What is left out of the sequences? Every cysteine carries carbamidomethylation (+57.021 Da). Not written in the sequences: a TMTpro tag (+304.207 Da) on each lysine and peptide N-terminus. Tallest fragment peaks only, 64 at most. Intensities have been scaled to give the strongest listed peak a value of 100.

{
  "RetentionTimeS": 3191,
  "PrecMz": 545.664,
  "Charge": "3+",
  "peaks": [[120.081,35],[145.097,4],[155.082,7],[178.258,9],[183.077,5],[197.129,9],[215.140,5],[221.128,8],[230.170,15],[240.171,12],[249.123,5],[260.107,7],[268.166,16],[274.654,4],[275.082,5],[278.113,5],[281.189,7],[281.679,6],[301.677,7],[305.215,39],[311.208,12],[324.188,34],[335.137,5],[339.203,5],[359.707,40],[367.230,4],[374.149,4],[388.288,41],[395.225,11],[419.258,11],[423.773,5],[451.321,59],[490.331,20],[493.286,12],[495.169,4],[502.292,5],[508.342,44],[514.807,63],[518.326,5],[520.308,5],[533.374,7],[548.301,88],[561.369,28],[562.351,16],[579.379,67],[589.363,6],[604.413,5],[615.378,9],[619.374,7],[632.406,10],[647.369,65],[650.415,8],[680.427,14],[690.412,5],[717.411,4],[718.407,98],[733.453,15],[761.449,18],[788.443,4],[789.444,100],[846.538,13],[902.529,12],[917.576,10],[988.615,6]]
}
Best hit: NEVAALT(-h2o)AAGK
Confidence: strong, 90%
Modified residues: dehydration on T7
Theoretical neutral mass: 1633.9649 Da
Explained intensity: 66%
Cleavages seen: 10 of 10
Source protein: ATP synthase F(1) complex subunit gamma, mitochondrial (Atp5f1c, Q91VR2)
Residues: 116-126
Organism: Mus musculus
Measured neutral mass: 1633.970 Da
Order taken from the database: none
Ion assignments: b5 = 789.44; b4 = 718.41; b2 = 548.30; y3 = 579.38; b3 = 647.37; y1 = 451.32; y2 = 508.34; whole tag = 305.22; y3-H2O = 561.37; y2-H2O = 490.33; a5 = 761.45; int. ALT(-h2o) = 268.17; y3-NH3 = 562.35; y5 = 733.45; y6 = 846.54; b6 = 902.53; b1 = 419.26; y4-H2O = 632.41; y7 = 917.58; int. LT(-h2o) = 197.13; y4 = 650.42; a3 = 619.37; int. T(-h2o)A = 155.08; y3-NH3++ = 281.68; y8 = 988.62; int. AALT(-h2o) = 339.20; a2 = 520.31; y6++ = 423.77; a4 = 690.41; y5++ = 367.23

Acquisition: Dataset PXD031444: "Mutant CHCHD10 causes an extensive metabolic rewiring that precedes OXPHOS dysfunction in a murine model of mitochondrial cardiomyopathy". Organism: Mus musculus. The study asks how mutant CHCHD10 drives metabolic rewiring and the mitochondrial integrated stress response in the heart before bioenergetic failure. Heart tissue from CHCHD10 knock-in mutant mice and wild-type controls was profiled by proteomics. Sample conditions: material: heart. Cleavage enzyme: trypsin. Spectra were recorded on Orbitrap Fusion Lumos using HCD fragmentation.